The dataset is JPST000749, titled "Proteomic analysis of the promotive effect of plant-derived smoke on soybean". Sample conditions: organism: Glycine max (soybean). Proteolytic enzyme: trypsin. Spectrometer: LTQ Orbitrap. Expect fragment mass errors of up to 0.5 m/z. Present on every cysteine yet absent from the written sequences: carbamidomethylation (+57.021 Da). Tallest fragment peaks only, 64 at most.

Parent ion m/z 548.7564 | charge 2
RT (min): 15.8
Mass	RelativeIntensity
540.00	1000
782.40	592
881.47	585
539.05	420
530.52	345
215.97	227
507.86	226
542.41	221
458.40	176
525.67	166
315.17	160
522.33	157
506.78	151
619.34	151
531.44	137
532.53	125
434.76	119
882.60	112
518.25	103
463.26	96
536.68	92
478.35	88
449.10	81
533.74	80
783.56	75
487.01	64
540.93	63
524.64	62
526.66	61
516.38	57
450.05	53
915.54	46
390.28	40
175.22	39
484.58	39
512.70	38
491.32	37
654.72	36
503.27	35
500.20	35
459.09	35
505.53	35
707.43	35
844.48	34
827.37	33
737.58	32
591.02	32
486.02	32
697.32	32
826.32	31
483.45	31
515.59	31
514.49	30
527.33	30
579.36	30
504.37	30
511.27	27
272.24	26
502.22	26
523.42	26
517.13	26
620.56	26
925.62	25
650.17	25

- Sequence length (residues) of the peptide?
  9 residues long.

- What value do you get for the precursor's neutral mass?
  First m/z − 1.00728, then × 2: 1095.498 Da.

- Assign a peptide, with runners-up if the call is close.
    SQVYTQHAY (confidence 99%)

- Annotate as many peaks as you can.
  540.00 = precursor-H2O^2+, 782.40 = y6, 881.47 = y7, 458.40 = b8^2+, 315.17 = b3, 619.34 = y5, 882.60 = y7 isotope, 518.25 = y4, 478.35 = b4, 783.56 = y6 isotope, 915.54 = b8, 390.28 = y3, 707.43 = b6, 844.48 = b7, 827.37 = b7-NH3, 579.36 = b5

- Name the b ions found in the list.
  b3, b4, b5, b6, b7 and b8.